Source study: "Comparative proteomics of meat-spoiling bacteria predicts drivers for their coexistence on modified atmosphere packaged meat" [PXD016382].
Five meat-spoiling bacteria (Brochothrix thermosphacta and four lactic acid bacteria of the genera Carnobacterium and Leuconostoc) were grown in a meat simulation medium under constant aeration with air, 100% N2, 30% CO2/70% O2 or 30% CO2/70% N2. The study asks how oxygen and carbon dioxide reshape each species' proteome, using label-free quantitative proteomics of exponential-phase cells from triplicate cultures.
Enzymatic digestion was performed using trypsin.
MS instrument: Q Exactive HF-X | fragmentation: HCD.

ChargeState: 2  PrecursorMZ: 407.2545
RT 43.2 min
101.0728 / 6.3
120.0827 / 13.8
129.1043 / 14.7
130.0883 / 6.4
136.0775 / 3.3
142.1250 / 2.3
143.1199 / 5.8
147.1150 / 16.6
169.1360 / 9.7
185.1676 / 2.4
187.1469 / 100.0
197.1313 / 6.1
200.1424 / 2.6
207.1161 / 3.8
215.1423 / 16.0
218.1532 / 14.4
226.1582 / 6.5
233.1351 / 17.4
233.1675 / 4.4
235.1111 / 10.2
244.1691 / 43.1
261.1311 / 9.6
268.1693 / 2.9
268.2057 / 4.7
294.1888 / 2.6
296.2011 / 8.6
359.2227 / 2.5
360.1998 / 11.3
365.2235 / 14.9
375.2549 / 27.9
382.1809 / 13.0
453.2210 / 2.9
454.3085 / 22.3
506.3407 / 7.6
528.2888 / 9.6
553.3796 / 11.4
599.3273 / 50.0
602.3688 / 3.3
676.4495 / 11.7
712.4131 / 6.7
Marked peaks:
| m/z | ion |
|---|---|
| 129.10 | y1-H2O |
| 130.09 | y1-NH3 |
| 147.12 | y1 |
| 197.13 | b2-CH4SO |
| 226.16 | y2-H2O |
| 233.14 | a2 |
| 244.17 | y2 |
| 261.13 | b2 |
| 296.20 | b3-CH4SO |
| 360.20 | b3 |
| 375.25 | precursor-CH4SO++ |
| 454.31 | y4 |
| 506.34 | b5-CH4SO |
| 553.38 | y5 |
Ranked matches:
- M(ox)LVPLPK, probability 0.99
Mods: oxidation on M1 | Monoisotopic mass: 812.4830 Da | Precursor mass error: +14.1 ppm | Explained intensity: 40% | Source protein: Translation initiation factor IF-2 (infB, A0A1D2K5S3) | Protein positions: 186-192 | Neutral mass: 812.494 Da
Apparently also in the isolation window: TLAYFAK/2 at m/z 407.24, with b2 215.14, y2 218.15, y3 365.22, y4 528.29, y5 599.33, y6 712.41